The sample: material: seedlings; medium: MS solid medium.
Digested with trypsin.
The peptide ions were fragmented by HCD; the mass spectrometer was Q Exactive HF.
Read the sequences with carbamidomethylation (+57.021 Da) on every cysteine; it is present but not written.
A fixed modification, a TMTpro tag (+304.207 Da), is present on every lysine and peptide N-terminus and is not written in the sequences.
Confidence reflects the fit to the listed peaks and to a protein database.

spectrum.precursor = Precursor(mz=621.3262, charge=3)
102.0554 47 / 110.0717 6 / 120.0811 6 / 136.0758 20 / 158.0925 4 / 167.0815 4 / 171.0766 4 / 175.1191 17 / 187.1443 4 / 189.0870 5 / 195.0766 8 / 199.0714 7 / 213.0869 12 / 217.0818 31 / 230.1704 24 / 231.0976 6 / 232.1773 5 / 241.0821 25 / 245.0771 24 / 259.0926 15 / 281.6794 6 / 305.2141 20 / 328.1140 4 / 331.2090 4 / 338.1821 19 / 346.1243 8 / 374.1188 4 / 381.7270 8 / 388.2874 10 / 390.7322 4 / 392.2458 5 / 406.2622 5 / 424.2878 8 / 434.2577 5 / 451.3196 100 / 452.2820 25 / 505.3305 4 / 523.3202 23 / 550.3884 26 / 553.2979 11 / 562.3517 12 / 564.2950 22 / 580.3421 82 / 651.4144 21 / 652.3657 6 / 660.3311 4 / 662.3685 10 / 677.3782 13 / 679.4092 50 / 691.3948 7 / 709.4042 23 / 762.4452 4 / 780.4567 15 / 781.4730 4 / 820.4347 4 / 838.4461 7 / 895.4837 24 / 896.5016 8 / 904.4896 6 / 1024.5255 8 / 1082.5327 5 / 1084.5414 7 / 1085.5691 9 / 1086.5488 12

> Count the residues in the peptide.
Peptide length = 11 residues.

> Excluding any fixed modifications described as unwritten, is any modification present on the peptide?
No, there is none to report.

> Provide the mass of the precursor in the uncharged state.
M = (m/z − 1.00728) × 3 = 1860.957 Da.

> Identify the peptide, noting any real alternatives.
FAGVTDEEEEK, probability 99%

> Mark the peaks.
102.0554 Imm-E, 120.0811 Imm-F, 189.0870 internal TD-CO, 199.0714 internal TD-H2O, 217.0818 internal TD, 231.0976 internal EE-CO, 241.0821 internal EE-H2O, 245.0771 internal DE, 259.0926 internal EE, 281.6794 y2-H2O^2, 305.2141 tag ion, 328.1140 internal TDE-H2O, 346.1243 internal TDE, 374.1188 internal DEE, 424.2878 a1, 451.3196 y1, 452.2820 b1, 523.3202 b2, 562.3517 y2-H2O, 580.3421 b3, 651.4144 a4, 679.4092 b4, 691.3948 y3-H2O, 709.4042 y3, 762.4452 b5-H2O, 780.4567 b5, 820.4347 y4-H2O, 838.4461 y4, 895.4837 b6, 1024.5255 b7